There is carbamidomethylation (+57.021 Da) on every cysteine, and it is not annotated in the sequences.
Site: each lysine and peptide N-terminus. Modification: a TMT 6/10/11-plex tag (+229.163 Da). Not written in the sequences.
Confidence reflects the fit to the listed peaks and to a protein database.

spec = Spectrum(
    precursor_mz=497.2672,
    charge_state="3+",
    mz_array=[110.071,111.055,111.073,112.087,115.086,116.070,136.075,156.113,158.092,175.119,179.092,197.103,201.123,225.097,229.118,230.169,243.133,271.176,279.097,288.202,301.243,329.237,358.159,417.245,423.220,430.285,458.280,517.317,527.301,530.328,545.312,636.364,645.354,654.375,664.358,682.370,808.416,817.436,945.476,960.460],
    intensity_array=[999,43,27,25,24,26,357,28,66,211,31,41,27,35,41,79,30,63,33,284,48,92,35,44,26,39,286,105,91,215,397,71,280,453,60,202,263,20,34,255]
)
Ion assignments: 110.071 [immonium H] | 111.073 [immonium H+i] | 112.087 [immonium R-NH3] | 136.075 [immonium Y] | 158.092 [y1-NH3] | 175.119 [y1] | 197.103 [SH-CO internal] | 201.123 [DL-CO internal] | 225.097 [SH internal] | 229.118 [DL internal] | 230.169 [tag ion] | 243.133 [LE internal] | 271.176 [y2-NH3] | 279.097 [YD internal] | 288.202 [y2] | 301.243 [a1] | 329.237 [b1] | 358.159 [DLE internal] | 417.245 [y3] | 423.220 [b5²⁺] | 430.285 [a2] | 458.280 [b2] | 517.317 [a3] | 527.301 [b3-H2O] | 530.328 [y4] | 545.312 [b3] | 645.354 [y5] | 654.375 [a4] | 664.358 [b4-H2O] | 682.370 [b4] | 808.416 [y6] | 945.476 [y7] | 960.460 [b6]
Rank 1: VESHYDLELR, probability 0.99
Calculated monoisotopic mass: 1488.7775 Da; Intensity explained: 96%; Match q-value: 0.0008; Protein: MPN domain-containing protein (NEMVEDRAFT_v1g185061, A7S335); Residues: 616-625; Precursor neutral mass: 1488.780 Da; Order not shown by the fragments: none

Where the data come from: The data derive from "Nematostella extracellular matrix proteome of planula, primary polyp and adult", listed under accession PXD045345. Species of origin: Nematostella vectensis. Sample details: material: decellularized mesoglea (extracellular matrix). Peptides were generated by digestion with trypsin. The data come from Q Exactive.